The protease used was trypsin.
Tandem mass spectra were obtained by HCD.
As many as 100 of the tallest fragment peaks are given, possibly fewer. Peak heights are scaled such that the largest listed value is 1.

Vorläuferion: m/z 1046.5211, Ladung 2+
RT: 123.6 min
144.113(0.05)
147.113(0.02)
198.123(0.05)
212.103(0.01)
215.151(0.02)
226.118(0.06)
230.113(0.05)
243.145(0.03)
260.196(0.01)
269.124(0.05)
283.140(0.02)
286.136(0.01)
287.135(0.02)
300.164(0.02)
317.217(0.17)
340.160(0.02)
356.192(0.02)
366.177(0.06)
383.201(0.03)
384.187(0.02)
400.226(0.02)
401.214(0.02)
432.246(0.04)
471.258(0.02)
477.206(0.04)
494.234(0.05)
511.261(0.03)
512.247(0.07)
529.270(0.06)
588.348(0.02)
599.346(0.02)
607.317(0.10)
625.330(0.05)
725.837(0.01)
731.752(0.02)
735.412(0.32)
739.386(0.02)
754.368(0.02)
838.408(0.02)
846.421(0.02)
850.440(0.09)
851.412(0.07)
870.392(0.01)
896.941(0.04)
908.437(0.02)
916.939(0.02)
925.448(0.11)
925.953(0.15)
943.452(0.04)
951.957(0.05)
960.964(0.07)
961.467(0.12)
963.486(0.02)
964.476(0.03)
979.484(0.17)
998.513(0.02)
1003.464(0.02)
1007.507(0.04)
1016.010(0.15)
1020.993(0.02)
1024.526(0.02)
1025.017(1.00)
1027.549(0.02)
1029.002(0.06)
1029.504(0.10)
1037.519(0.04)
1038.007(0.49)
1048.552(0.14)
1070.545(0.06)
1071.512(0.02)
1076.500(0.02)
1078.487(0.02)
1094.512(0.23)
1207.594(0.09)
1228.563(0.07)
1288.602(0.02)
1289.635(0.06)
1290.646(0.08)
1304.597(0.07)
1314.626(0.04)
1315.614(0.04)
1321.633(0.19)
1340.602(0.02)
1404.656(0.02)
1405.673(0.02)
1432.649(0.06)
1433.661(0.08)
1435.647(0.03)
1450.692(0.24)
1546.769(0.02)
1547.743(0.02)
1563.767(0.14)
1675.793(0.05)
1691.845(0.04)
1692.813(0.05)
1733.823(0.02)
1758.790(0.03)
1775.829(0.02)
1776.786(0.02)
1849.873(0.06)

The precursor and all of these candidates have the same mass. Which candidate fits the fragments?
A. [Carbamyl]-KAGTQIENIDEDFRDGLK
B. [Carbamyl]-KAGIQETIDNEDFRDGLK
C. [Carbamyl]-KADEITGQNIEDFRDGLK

The answer is A, [Carbamyl]-KAGTQIENIDEDFRDGLK. b and y ions that find a matching peak: 27 for A, 17 for B and 14 for C.

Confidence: near certain, 99%
What each peak is:
- 1038.007: precursor-17^2+
- 735.412: y6
- 1450.692: y12
- 1094.512: y9
- 1321.633: y11
- 317.217: y3
- 979.484: y8
- 925.953: y16^2+ isotope
- 1563.767: y13
- 961.467: y8-18
- 925.448: y16^2+
- 850.440: y7
- 1207.594: y10
- 1433.661: y12-17
- 960.964: y17^2+
- 512.247: b5-17
- 1304.597: y11-17
- 226.118: b2-17
- 529.270: b5
- 1849.873: y16
- 1432.649: y12-18
- 625.330: b6-17
- 144.113: a1
- 230.113: int. TQ
- 269.124: int. GTQ-18
- 951.957: y17-18^2+
- 1691.845: y14
- 896.941: y15^2+
- 432.246: y4
- 1037.519: precursor-18^2+
- 383.201: b4-18
- 1758.790: b15-17
- 243.145: b2
- 964.476: b17-18^2+
- 511.261: b5-18
- 1775.829: b15
- 754.368: b7-17
- 283.140: b3-17
- 1076.500: y9-18
- 147.113: y1
- 1340.602: b12-17
- 287.135: int. GTQ
- 300.164: b3
- 401.214: b4
- 588.348: y5
- 846.421: y14^2+
- 998.513: b9
- 384.187: b4-17
- 215.151: a2
- 916.939: b16^2+
- 260.196: y2
- 725.837: y12^2+
- 212.103: int. TQ-18